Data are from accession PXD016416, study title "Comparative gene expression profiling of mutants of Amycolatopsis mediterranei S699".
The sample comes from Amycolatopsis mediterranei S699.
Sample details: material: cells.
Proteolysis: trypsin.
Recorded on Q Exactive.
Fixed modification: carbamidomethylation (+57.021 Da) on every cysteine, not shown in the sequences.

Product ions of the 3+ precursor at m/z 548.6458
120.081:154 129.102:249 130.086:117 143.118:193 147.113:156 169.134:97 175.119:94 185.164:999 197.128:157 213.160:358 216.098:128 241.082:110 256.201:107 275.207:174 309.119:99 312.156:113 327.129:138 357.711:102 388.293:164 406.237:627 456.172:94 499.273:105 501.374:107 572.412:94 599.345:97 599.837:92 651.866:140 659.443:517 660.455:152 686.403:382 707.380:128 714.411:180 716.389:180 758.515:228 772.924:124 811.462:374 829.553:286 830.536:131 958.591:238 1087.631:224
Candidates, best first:
  VLESQEEAVSAILKK, probability 0.99
Mass error: +0.9 ppm
Bonds covered: 13 of 14
Protein match: Dihydroxy-acid dehydratase (ilvD, A0A9R0U763)
Species: Amycolatopsis mediterranei
Neutral mass: 1642.916 Da
Interpreted peaks: 147.11 -> y1; 275.21 -> y2; 388.29 -> y3; 501.37 -> y4; 572.41 -> y5; 659.44 -> y6; 758.52 -> y7; 829.55 -> y8; 958.59 -> y9; 1087.63 -> y10; 651.87 -> y12(2+); 716.39 -> y13(2+); 772.92 -> y14(2+); 213.16 -> b2; 129.10 -> y1-H2O; 130.09 -> y1-NH3; 599.35 -> y11-H2O(2+); 599.84 -> y11-NH3(2+); 707.38 -> y13-H2O(2+); 185.16 -> a2; 216.10 -> internal SQ